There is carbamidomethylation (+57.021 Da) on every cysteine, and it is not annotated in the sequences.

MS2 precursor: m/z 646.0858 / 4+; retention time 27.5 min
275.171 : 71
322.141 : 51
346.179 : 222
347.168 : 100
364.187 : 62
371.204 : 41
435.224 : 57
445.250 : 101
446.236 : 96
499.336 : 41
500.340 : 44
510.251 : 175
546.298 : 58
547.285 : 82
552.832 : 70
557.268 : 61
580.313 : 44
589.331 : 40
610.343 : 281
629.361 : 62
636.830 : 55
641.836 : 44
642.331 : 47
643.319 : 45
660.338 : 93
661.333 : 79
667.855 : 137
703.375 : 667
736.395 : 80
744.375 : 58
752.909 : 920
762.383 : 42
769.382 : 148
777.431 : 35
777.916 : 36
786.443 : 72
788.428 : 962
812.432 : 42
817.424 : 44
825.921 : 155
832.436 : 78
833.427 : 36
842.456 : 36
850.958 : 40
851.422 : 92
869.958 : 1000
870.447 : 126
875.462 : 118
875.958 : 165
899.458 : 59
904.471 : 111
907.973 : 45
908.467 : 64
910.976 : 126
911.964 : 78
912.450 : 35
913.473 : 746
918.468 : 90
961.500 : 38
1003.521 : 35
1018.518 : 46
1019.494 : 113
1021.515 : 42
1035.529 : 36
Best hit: NKQEGPLDEGALRELVATNTVNGR [good]
PTMs: none; Chemical formula: C107H181N35O39; Matched intensity: 30%; Cleavages seen: 11 of 23; Measured neutral mass: 2580.314 Da
Ions assigned: 346.18: y3+; 371.20: b3+; 445.25: y4+; 546.30: y5+; 557.27: b5+; 641.84: prec-NH3++++; 642.33: y6-H2O+; 643.32: y6-NH3+; 660.34: y6+; 744.38: y7-NH3+; 769.38: b14++; 777.43: y15-NH3++; 817.42: b15-NH3++; 825.92: b15++; 832.44: y8+; 875.46: b16++; 875.96: b16++ iso1; 899.46: y17-NH3++; 907.97: y17++; 908.47: y17++ iso1; 910.98: b17++; 913.47: y9-H2O+; 961.50: b18++; 1018.52: b19++
Apparently also in the isolation window: LSYAVADDRLVFSNIGAK/3 at m/z 647.01, with 275.17: y3+; 364.19: b3+; 435.22: b4+; 589.33: y6+; 736.40: y7+

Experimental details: The sample under study is from Myxococcus xanthus. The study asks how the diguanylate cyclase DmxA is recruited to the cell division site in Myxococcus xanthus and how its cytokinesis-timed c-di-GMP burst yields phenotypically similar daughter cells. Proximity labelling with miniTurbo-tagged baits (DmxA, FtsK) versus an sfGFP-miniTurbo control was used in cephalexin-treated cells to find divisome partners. Sample details: material: cells; treatment: biotin 100 µM and cephalexin 35 µg/ml; time: 4 h; medium: 1% CTT liquid medium; extract: streptavidin enrichment of biotinylated proteins, on-bead tryptic digest. Cleavage enzyme: trypsin. Measured on Orbitrap Exploris 480 (HCD).